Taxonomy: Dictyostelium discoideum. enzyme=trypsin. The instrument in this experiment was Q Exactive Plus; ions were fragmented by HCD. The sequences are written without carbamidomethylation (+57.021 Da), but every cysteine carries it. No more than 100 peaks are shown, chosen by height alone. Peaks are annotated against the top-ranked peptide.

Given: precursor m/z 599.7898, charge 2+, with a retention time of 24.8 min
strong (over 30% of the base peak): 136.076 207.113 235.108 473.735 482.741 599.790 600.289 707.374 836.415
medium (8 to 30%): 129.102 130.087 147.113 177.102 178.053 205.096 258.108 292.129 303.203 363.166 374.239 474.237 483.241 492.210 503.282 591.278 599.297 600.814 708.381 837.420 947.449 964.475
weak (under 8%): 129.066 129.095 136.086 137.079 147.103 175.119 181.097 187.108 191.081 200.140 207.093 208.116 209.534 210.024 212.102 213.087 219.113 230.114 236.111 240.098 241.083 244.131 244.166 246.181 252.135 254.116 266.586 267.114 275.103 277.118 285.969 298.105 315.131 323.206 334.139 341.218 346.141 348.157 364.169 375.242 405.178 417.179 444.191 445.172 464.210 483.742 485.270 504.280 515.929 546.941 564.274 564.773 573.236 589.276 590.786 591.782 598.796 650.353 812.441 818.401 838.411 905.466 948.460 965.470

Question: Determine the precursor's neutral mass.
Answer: Computed: 1197.565 Da. Method: (m/z − 1.00728) × 2.

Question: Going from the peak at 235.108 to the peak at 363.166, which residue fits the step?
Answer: gap=128.058; residue=glutamine (Q); residue mass=128.059

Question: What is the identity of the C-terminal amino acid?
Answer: Lysine, i.e. K.

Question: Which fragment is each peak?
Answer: 147.113: y1, 246.181: y2, 303.203: y3, 374.239: y4, 503.282: y5, 650.353: y6, 707.374: y7, 836.415: y8, 964.475: y9, 482.741: y9²⁺, 564.274: y10²⁺, 235.108: b2, 363.166: b3, 492.210: b4, 129.102: y1-H2O, 130.087: y1-NH3, 485.270: y5-H2O, 818.401: y8-H2O, 947.449: y9-NH3, 473.735: y9-H2O²⁺, 346.141: b3-NH3, 207.113: a2, 590.786: precursor-H2O²⁺, 591.278: precursor-NH3²⁺, 599.790: precursor²⁺, 129.066: int(AG), 177.102: int(GF-CO), 205.096: int(GF), 230.114: int(QE-CO), 240.098: int(QE-H2O), 258.108: int(QE), 277.118: int(FE), 292.129: int(YQ), 315.131: int(QEG), 334.139: int(EGF), 348.157: int(FEA), 405.178: int(GFEA), 136.076: Y immonium, 137.079: Y immonium+i, 208.116: a2+i, 236.111: b2+i, 364.169: b3+i, 375.242: y4+i, 474.237: y9-H2O²⁺+i, 483.241: y9²⁺+i, 483.742: y9²⁺+2i, 564.773: y10²⁺+i, 591.782: precursor-NH3²⁺+i, 600.289: precursor²⁺+i, 708.381: y7+i, 837.420: y8+i, 948.460: y9-NH3+i, 965.470: y9+i

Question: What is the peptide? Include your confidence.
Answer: AYQEGFEAGVK (confidence 99%)

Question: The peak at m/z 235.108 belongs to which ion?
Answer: The annotation at m/z 235.108 is b2, which stands for the first 2 residues (AY), charge 1+.

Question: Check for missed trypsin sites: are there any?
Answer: No, none.